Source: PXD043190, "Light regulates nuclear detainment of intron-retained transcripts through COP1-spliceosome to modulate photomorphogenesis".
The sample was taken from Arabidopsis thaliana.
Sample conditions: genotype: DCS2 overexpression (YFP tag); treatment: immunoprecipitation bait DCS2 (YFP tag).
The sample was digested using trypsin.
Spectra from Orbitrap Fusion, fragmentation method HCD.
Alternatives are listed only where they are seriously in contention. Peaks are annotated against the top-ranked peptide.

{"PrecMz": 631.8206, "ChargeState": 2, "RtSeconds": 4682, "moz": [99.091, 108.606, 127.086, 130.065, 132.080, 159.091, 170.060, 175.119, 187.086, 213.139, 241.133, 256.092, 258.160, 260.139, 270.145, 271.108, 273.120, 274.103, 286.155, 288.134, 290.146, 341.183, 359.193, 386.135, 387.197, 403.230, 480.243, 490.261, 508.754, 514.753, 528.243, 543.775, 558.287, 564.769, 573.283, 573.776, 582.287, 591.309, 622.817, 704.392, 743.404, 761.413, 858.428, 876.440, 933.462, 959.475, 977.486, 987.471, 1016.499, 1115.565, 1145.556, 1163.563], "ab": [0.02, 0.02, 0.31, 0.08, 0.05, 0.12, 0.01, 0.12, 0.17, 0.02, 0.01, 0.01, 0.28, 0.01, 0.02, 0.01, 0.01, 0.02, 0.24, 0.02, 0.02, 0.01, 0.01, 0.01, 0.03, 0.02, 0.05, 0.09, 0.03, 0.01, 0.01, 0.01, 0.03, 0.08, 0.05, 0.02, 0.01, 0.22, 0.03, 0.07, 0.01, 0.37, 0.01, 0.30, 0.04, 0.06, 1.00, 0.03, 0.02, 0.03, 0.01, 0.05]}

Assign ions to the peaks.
{"y1 +R": 175.119, "y2 +D": 290.146, "y3 +L": 403.230, "y4 +S": 490.261, "y5 +T": 591.309, "y6 +L": 704.392, "y7 +G": 761.413, "y8 +D": 876.440, "y9 +T": 977.486, "y10 +W": 1163.563, "y10++": 582.287, "b2 +VW": 286.155, "y2-NH3": 273.120, "y7-H2O": 743.404, "y8-H2O": 858.428, "y9-H2O": 959.475, "y9-H2O++": 480.243, "y10-H2O": 1145.556, "y10-H2O++": 573.283, "y10-NH3++": 573.776, "a2": 258.160, "parent-H2O++": 622.817, "internal TDG-H2O": 256.092, "internal WT-CO": 260.139, "internal TDG": 274.103, "internal WT": 288.134, "internal GLTS": 359.193, "immonium W": 159.091}

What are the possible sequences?
#1 VWTDGLTSLDR, almost certain